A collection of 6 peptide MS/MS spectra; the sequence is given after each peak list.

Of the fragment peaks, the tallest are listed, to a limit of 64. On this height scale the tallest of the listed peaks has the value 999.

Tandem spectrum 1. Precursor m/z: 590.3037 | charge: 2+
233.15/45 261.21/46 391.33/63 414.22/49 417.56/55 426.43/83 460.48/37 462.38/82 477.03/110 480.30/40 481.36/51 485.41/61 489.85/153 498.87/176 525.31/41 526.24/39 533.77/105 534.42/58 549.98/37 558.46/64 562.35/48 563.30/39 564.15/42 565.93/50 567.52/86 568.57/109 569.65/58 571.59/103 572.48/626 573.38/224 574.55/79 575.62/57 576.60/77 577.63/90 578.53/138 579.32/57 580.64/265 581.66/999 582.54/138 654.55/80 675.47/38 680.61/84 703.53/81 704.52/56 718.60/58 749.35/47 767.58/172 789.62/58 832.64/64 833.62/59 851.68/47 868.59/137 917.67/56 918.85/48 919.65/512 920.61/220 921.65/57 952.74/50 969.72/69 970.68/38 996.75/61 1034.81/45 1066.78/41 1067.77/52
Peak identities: 391.33 -> y3 +SER, 462.38 -> y4 +A, 703.53 -> y6 +LQ, 832.64 -> y7 +E, 919.65 -> y8 +S, 1066.78 -> y9 +F, 533.77 -> y9^2, 261.21 -> b2 +IF, 718.60 -> b6, 789.62 -> b7 +A, 572.48 -> b5-H2O, 233.15 -> a2, 581.66 -> p-H2O^2, 573.38 -> b5-H2O 13C, 920.61 -> y8 13C
Best hit: IFSELQASER
Posterior probability: 99%

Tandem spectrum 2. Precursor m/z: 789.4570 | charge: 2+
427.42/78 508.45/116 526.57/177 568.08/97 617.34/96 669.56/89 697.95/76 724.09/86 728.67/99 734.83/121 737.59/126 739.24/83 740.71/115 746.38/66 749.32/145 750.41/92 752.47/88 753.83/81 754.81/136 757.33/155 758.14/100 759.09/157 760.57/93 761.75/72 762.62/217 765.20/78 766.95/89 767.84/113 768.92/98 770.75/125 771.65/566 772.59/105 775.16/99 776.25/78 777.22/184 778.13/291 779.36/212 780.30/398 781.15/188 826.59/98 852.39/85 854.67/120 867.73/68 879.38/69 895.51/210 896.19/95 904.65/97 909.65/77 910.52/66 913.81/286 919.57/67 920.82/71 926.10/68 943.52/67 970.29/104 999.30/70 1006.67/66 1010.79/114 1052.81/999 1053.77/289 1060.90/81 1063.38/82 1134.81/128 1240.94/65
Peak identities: 669.56 -> y6, 770.75 -> y7 +T, 1052.81 -> y11, 739.24 -> y15^2, 427.42 -> b4, 526.57 -> b5 +V, 737.59 -> b8 +PGG, 909.65 -> b10 +AT, 1006.67 -> b11 +P, 1134.81 -> y12-NH3, 508.45 -> b5-H2O, 780.30 -> p-H2O^2, 1053.77 -> y11 13C
Best hit: TLVLVPGGATPTPAQR
Posterior probability: 90%

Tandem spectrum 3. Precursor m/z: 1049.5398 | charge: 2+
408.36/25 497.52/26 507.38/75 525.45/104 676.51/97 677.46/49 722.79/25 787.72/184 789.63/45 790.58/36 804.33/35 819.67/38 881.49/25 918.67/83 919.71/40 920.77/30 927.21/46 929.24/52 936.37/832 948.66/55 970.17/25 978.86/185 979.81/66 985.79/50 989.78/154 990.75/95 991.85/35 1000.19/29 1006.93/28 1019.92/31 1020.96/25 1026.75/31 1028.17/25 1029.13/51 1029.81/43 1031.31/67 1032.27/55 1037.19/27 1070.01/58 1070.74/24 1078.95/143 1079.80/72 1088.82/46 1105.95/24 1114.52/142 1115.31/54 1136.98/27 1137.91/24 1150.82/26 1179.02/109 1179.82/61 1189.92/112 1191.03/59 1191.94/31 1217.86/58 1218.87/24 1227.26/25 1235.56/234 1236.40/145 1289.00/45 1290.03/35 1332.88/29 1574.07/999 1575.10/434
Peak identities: 819.67 -> y7, 948.66 -> y8 +E, 1217.86 -> y11 +GLV, 1332.88 -> y12 +D, 1574.07 -> y15 +PGS, 787.72 -> y15^2, 936.37 -> y18^2 +PTV, 985.79 -> y19^2 +V, 525.45 -> b6, 881.49 -> b10, 1150.82 -> b13 +GLV, 1029.81 -> y9-H2O, 408.36 -> b5-H2O, 507.38 -> b6-H2O, 497.52 -> a6, 1218.87 -> y11 13C, 1575.10 -> y15 13C
Best hit: AGVPTVPGSDGLVETTEEAIR
Posterior probability: 90%

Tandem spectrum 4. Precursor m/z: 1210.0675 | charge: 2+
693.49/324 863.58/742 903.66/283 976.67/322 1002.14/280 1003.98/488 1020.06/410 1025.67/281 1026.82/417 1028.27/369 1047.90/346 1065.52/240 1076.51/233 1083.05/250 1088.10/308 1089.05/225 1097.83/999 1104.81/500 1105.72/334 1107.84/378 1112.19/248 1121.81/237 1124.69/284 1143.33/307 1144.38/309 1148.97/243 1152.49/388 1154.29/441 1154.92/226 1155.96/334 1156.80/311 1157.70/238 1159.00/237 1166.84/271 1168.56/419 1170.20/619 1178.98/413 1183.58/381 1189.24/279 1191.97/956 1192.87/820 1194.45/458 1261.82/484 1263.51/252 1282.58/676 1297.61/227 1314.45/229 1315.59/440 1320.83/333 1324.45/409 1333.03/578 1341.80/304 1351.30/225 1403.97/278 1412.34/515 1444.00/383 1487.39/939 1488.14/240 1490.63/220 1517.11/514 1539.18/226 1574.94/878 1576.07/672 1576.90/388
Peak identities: 693.49 -> y7, 863.58 -> y9 +GI, 976.67 -> y10 +L, 1047.90 -> y11 +A, 1104.81 -> y12 +G, 1333.03 -> y14 +DL, 1403.97 -> y15 +A, 1517.11 -> y16 +L, 903.66 -> b8, 1315.59 -> b12, 1444.00 -> b14 +GA, 1105.72 -> y12 13C
Best hit: TNWADEADLADLGALGISDGAESK
Posterior probability: 90%

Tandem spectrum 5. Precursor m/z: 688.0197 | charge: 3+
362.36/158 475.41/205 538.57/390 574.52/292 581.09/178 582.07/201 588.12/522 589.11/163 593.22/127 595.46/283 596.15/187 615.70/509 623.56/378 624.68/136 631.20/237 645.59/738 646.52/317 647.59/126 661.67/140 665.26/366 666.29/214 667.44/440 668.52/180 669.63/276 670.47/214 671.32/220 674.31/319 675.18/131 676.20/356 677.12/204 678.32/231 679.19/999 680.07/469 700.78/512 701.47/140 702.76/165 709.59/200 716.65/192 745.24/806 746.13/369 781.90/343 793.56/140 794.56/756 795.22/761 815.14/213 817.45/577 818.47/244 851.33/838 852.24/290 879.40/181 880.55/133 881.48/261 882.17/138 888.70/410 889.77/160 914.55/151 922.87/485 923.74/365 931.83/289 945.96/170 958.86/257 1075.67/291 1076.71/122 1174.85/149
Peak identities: 362.36 -> y3 +QSK, 475.41 -> y4 +L, 574.52 -> y5 +V, 645.59 -> y6 +A, 716.65 -> y7 +A, 888.70 -> y9 +AT, 795.22 -> y16^2, 931.83 -> y19^2 +SEG, 678.32 -> b7, 793.56 -> b8 +D, 1075.67 -> b11 +PNA, 538.57 -> b11^2, 588.12 -> b12^2 +V, 623.56 -> b13^2 +A, 674.31 -> b14^2 +T, 709.59 -> b15^2 +A, 745.24 -> b16^2 +A, 794.56 -> b17^2 +V, 851.33 -> b18^2 +L, 958.86 -> b20^2 +QS, 646.52 -> y6 13C, 889.77 -> y9 13C, 1076.71 -> b11 13C
Best hit: TVSEGGFDPNAVATAAVLQSK
Posterior probability: 99%

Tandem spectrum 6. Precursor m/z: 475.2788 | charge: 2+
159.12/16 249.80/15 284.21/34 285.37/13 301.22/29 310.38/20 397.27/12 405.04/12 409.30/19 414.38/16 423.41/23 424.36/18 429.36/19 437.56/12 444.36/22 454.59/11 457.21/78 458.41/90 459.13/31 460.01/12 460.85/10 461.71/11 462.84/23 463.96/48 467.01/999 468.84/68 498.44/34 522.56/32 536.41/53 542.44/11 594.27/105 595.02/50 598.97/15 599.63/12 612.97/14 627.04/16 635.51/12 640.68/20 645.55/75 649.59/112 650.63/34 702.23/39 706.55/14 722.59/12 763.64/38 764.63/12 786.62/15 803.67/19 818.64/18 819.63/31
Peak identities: 310.38 -> y2 +YK, 423.41 -> y3 +L, 536.41 -> y4 +L, 649.59 -> y5 +L, 763.64 -> y6 +N, 301.22 -> b2 +WN, 640.68 -> b5 +LLL, 284.21 -> b2-NH3, 650.63 -> y5 13C, 764.63 -> y6 13C
Best hit: WNLLLYK
Posterior probability: 99%

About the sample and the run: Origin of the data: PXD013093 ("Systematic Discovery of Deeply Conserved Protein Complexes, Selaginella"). This sample is of Selaginella moellendorffii origin. The protease used was trypsin. Spectra from Orbitrap Fusion Lumos. Expect fragment mass errors of up to 0.5 m/z.